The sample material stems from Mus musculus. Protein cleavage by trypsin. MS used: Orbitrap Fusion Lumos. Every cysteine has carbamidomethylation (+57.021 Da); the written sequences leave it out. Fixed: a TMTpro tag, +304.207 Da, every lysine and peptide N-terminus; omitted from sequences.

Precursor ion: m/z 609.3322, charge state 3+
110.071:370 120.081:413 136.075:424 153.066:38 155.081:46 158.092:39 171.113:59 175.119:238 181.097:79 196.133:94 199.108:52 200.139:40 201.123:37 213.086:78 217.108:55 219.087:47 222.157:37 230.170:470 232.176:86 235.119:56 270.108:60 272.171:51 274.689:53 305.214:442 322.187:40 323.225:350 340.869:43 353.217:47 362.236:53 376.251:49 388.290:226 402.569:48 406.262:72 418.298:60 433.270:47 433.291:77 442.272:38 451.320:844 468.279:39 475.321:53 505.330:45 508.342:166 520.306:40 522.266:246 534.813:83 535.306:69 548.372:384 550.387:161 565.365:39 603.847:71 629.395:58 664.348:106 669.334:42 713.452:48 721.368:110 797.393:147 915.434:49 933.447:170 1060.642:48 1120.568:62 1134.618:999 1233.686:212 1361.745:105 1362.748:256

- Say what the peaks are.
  {"451.320": "y1", "548.372": "y2", "274.689": "y2++", "406.262": "b1", "535.306": "b2", "664.348": "b3", "721.368": "b4", "933.447": "b6", "915.434": "b6-H2O", "270.108": "internal GPD", "120.081": "immonium F", "305.214": "tag ion"}

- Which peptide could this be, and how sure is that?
  TEEGPDPTFPK (near certain)

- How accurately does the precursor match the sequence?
  The calculated m/z equals 609.3324; accordingly, the error equals -0.4 ppm.

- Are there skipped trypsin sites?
  Zero missed sites.

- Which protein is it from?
  Collagen, type VI, alpha 2 (Col6a2, D3Z7D5), residues 851 to 861.